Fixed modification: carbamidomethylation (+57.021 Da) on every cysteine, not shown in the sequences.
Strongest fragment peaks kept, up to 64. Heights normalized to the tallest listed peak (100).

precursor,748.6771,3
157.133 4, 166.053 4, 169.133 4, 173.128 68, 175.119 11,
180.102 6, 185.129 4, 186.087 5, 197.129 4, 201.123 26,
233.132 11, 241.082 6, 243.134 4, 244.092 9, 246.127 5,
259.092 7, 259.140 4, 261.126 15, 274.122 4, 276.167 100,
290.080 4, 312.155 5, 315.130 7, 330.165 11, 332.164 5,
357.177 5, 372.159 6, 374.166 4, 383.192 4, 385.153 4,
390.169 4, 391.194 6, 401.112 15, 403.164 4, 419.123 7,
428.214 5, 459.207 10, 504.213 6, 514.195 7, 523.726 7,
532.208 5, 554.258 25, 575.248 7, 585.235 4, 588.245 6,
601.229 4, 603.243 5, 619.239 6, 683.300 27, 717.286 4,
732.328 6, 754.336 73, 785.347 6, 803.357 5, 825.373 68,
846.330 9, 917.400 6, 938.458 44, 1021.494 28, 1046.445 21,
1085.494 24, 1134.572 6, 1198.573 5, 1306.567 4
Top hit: SIEECLANEIM(+15.99)LAAEYDTR (confidence 99%)
Mods: oxidation on M11
Theoretical neutral mass: 2243.0086 Da
Error: +0.4 ppm
Matched intensity: 91%
Backbone bonds with an ion: 17 of 18
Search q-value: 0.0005
From protein: Small ribosomal subunit protein uS7 (rps7, O27130)
Organism: Methanothermobacter thermautotrophicus
Order not shown by the fragments: S1-I2
Explained peaks: 175.12 y(1), 276.17 y(2), 391.19 y(3), 554.26 y(4), 683.30 y(5), 754.34 y(6), 825.37 y(7), 938.46 y(8), 1085.49 y(9), 1198.57 y(10), 201.12 b(2), 330.17 b(3), 459.21 b(4), 619.24 b(5), 732.33 b(6), 803.36 b(7), 917.40 b(8), 1046.45 b(9), 1306.57 b(11), 259.14 y(2)-NH3, 374.17 y(3)-NH3, 1021.49 y(9)-CH4SO, 1134.57 y(10)-CH4SO, 312.16 b(3)-H2O, 601.23 b(5)-H2O, 785.35 b(7)-H2O, 173.13 a(2), 157.13 internal LA-CO, 185.13 internal LA, 186.09 internal AN, 233.13 internal IM(+15.99)-CO, 241.08 internal EE-H2O, 243.13 internal IE, 244.09 internal NE, 246.13 internal CL-CO, 259.09 internal EE, 261.13 internal IM(+15.99), 274.12 internal CL, 290.08 internal EC, 315.13 internal ANE, 332.16 internal M(+15.99)LA, 357.18 internal NEI, 372.16 internal EIM(+15.99)-H2O, 385.15 internal ECL-H2O, 390.17 internal EIM(+15.99), 401.11 internal EEC-H2O, 403.16 internal ECL, 419.12 internal EEC, 428.21 internal LANE, 504.21 internal NEIM(+15.99), 532.21 internal IEEC

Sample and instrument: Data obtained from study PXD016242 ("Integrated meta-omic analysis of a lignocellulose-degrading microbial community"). Digest: trypsin. Which instrument and fragmentation? Q Exactive and HCD.